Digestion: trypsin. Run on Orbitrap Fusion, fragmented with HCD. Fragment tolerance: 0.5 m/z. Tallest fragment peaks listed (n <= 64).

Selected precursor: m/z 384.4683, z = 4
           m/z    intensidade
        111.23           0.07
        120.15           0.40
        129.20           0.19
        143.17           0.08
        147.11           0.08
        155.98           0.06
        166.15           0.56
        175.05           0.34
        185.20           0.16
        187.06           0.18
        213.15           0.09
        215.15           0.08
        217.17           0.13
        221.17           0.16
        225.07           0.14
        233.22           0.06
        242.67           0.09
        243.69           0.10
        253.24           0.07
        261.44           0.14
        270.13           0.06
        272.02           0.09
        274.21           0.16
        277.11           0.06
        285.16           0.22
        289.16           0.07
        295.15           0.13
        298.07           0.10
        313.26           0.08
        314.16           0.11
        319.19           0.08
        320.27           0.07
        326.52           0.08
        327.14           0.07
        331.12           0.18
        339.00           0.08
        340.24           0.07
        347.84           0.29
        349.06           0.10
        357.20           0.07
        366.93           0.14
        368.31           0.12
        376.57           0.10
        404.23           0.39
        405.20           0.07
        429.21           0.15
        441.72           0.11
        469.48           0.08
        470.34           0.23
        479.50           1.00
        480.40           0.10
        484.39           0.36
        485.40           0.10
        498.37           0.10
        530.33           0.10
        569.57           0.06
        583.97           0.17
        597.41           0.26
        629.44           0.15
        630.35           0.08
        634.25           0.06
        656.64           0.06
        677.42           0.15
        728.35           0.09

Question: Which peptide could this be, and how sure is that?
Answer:
  VIRDLMIFTDRR - 99%

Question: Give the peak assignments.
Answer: 120.15: immonium F | 166.15: y2++ | 175.05: y1 | 185.20: a2 or b3++ | 213.15: b2 | 242.67: b4++ | 313.26: y2-H2O | 331.12: y2 | 347.84: y5++ | 404.23: y6++ | 429.21: y3-NH3 | 479.50: y11+++ | 484.39: b4 | 485.40: b4 isotope | 583.97: y9++ | 597.41: b5 | 728.35: b6

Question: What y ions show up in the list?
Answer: y1, y2, y5, y6, y9 and y11.

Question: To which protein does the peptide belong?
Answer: Cytoplasmic protein (BK022_19320, A0A1S1NXG1), residues 39 to 50 (shared; other genes: 1).

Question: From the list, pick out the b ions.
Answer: b2, b4, b5 and b6.